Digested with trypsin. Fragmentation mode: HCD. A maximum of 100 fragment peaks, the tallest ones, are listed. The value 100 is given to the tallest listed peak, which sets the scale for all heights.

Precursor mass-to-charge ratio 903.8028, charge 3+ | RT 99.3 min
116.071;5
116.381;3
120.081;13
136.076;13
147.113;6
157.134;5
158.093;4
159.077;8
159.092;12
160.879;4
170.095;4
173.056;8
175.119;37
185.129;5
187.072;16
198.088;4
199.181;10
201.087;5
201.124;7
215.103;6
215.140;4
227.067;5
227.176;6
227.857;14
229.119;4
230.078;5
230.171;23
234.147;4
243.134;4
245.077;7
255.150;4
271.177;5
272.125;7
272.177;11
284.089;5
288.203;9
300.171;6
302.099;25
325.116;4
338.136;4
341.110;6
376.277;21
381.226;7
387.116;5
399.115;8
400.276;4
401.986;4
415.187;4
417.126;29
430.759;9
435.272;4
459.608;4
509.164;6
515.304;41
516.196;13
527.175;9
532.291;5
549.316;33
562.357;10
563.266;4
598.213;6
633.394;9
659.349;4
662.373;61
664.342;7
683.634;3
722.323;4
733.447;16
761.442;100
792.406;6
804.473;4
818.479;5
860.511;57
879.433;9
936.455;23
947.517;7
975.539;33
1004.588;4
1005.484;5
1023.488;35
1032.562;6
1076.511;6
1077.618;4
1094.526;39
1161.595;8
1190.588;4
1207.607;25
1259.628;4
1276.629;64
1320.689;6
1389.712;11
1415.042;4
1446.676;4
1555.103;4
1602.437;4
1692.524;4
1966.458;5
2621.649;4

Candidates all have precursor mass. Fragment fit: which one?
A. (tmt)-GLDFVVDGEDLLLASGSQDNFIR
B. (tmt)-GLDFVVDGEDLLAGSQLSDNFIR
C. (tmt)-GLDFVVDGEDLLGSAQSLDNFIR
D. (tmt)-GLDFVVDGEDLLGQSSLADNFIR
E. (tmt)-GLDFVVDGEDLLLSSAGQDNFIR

Best fit: A

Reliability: very high
Peak identities:
- 761.442: b5
- 1276.629: b10
- 662.373: b4
- 860.511: b6
- 515.304: b3
- 1094.526: y10
- 175.119: y1
- 1023.488: y9
- 975.539: b7
- 549.316: y4
- 417.126: internal-DGED
- 1207.607: y11
- 302.099: internal-DGE
- 230.171: tag ion
- 936.455: y8
- 733.447: a5
- 187.072: internal-GE
- 120.081: F immonium
- 1389.712: b11
- 199.181: internal-LL-CO
- 879.433: y7
- 288.203: y2
- 159.077: internal-AS
- 1161.595: b9
- 173.056: internal-DG
- 664.342: y5
- 201.124: internal-LD-CO
- 245.077: internal-ED
- 272.125: internal-VDG
- 227.176: internal-LL
- 792.406: y6
- 1320.689: y12
- 1076.511: y10-H2O
- 1032.562: b8
- 215.103: internal-VD
- 185.129: internal-LA
- 157.134: internal-LA-CO
- 1005.484: y9-H2O
- 227.067: internal-ED-H2O
- 230.078: internal-DN
- 284.089: internal-DGE-H2O
- 271.177: y2-NH3
- 532.291: y4-NH3
- 158.093: y1-NH3
- 435.272: y3
- 229.119: internal-LD
- 400.276: b2
- 1190.588: y11-NH3